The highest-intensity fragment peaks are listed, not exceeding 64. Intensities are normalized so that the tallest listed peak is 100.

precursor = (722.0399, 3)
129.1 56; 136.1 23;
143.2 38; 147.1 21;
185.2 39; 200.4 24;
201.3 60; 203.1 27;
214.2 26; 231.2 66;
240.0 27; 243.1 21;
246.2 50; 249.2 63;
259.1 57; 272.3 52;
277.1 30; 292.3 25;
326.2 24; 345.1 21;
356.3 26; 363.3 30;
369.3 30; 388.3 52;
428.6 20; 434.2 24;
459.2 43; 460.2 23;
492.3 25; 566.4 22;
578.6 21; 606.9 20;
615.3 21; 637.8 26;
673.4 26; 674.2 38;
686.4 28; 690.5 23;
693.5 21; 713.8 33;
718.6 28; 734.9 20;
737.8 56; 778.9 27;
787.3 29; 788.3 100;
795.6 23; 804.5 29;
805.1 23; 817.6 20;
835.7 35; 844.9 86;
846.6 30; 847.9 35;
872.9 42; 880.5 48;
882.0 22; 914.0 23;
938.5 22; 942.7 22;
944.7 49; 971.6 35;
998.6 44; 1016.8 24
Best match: EFEALTAEKEGIEGLLASEK
Confidence in the match: 99%
Modifications: none; Chemical formula: C95H154N22O35; Calculated mass: 2163.0947 Da; Mass error: +1.5 ppm; Bond coverage: 10 of 19; Organism: Methylorubrum extorquens; Observed mass: 2163.098 Da
Fragment assignments: y15²⁺ (788.3), y16²⁺ (844.9), a2 (249.2), b2-H2O or y2-NH3 (259.1), y14²⁺ (737.8), y1-H2O (129.1), y18²⁺ (944.7), y17²⁺ (880.5), y8 (846.6), y3 (363.3), b2 (277.1), y12²⁺ (637.8), y4 (434.2), y1 (147.1), y3-H2O (345.1)

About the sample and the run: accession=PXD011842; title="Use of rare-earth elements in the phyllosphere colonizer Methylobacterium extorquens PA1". Organism of origin: Methylorubrum extorquens PA1. Experimental condition: strain: PA1; material: bacterial cells. Proteins were proteolysed with trypsin. Spectra were acquired by HCD fragmentation; the instrument was Orbitrap Fusion. Expect fragment mass errors of up to 0.5 m/z.